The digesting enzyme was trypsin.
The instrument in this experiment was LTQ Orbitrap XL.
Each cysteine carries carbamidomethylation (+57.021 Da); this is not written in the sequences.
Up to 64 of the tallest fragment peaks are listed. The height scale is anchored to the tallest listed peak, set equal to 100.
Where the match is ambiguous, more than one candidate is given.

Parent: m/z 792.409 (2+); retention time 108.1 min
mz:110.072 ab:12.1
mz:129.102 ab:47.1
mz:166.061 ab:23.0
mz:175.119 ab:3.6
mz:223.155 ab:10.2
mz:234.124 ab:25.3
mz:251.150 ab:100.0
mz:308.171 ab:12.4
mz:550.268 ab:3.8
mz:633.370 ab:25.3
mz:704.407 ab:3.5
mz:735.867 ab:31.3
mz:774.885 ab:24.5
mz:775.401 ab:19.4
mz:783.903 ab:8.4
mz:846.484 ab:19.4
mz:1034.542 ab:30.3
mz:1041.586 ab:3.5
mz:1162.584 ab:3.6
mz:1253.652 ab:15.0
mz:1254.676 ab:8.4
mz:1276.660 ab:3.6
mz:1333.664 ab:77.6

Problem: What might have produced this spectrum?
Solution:
  LHGNQGMAAAPITFR (99%)

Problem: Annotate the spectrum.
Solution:
110.072 imm(H)
175.119 y1
223.155 a2
251.150 b2
308.171 b3
550.268 b5
633.370 y5
704.407 y6
735.867 y14^2
783.903 prec-NH3^2
846.484 y8
1034.542 y10
1333.664 y13